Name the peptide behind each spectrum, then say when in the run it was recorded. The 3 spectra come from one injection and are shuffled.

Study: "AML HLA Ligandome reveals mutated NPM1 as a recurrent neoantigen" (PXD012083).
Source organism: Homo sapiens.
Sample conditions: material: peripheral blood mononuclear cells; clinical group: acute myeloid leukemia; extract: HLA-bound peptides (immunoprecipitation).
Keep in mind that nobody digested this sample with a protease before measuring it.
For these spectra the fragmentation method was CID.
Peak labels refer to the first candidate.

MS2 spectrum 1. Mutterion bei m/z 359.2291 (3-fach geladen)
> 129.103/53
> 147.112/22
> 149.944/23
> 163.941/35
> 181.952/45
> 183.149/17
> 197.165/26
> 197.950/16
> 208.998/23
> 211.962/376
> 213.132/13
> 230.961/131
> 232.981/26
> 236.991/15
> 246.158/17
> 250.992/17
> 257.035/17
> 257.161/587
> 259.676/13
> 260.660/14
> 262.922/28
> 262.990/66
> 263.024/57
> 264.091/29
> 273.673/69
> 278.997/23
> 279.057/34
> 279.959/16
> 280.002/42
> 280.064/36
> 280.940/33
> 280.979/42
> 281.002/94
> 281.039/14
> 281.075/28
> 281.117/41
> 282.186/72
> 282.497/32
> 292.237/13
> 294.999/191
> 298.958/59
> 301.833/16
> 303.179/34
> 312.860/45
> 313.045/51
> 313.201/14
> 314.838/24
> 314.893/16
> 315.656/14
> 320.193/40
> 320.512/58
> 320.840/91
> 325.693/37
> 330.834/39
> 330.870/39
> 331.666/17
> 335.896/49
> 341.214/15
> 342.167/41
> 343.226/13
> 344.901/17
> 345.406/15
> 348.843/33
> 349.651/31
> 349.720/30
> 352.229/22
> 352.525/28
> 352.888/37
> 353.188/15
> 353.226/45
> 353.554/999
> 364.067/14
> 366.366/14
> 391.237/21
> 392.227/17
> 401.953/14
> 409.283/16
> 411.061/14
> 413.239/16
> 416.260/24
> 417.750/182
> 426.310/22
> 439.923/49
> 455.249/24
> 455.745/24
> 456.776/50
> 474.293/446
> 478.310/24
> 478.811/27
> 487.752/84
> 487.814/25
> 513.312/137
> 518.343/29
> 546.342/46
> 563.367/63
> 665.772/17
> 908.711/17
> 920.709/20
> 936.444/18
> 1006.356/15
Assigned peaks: {"303.179": "y2", "416.260": "y3", "513.312": "y4", "257.161": "y4++", "325.693": "y5++", "417.750": "y7++", "474.293": "y8++", "426.310": "b4", "563.367": "b5", "282.186": "b5++", "409.283": "b4-NH3", "546.342": "b5-NH3", "273.673": "b5-NH3++", "353.226": "precursor-H2O+++", "353.554": "precursor-NH3+++"}
Interpretation: KLLAHPLQR [0.99]
RT: 41.3 min

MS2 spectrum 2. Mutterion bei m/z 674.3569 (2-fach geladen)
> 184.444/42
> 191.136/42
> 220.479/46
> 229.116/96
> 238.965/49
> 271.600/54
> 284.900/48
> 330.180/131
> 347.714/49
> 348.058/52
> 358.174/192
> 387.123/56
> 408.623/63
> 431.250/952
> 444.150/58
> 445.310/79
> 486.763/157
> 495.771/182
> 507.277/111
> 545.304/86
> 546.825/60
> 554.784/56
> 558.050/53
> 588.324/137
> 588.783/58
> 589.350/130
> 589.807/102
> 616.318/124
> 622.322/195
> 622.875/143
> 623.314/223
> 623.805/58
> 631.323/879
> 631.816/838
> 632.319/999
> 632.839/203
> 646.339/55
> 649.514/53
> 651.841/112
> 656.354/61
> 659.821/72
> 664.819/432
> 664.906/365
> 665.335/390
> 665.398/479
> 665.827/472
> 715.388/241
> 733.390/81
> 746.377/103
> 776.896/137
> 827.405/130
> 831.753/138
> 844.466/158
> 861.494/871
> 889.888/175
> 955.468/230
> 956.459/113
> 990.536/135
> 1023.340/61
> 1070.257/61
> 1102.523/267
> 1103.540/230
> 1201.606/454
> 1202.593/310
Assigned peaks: {"861.494": "y7", "431.250": "y7++", "990.536": "y8", "495.771": "y8++", "545.304": "y9++", "358.174": "b3", "827.405": "b7", "955.468": "b8", "1102.523": "b9", "1201.606": "b10", "844.466": "y7-NH3", "486.763": "y8-H2O++", "330.180": "a3", "616.318": "internal-PSRQF", "715.388": "internal-PSRQFV"}
Interpretation: [Gln->pyro-Glu]-QFVEPSRQFVK [0.99]
RT: 107.4 min

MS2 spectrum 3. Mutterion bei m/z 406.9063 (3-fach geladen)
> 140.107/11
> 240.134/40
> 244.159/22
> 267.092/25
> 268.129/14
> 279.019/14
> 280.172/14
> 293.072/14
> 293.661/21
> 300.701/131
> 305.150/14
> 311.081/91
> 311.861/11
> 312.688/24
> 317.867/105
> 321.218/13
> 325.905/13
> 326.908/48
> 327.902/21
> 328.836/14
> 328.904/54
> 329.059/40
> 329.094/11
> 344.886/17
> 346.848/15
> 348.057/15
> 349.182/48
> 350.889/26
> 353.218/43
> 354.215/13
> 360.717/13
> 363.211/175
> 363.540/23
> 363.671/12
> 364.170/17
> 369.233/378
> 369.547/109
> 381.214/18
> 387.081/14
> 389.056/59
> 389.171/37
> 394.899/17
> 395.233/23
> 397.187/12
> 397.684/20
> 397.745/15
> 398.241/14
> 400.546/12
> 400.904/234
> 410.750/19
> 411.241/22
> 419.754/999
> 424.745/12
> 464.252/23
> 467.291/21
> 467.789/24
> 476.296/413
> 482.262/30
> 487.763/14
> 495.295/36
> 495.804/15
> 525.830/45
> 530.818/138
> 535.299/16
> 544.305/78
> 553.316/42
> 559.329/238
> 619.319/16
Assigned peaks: {"300.701": "y5++", "369.233": "y6++", "419.754": "y7++", "476.296": "y8++", "317.867": "y8+++", "525.830": "y9++", "350.889": "y9+++", "268.129": "b3", "381.214": "b4", "482.262": "b5", "619.319": "b6", "544.305": "b10++", "360.717": "y6-NH3++", "410.750": "y7-H2O++", "411.241": "y7-NH3++", "467.291": "y8-H2O++", "464.252": "b5-H2O", "535.299": "b10-H2O++", "240.134": "a3", "353.218": "a4", "400.904": "precursor-H2O+++", "467.789": "y8-H2O++ iso1"}
Interpretation: [Gln->pyro-Glu]-QGVLTHGRVRL [0.99]
RT: 98.1 min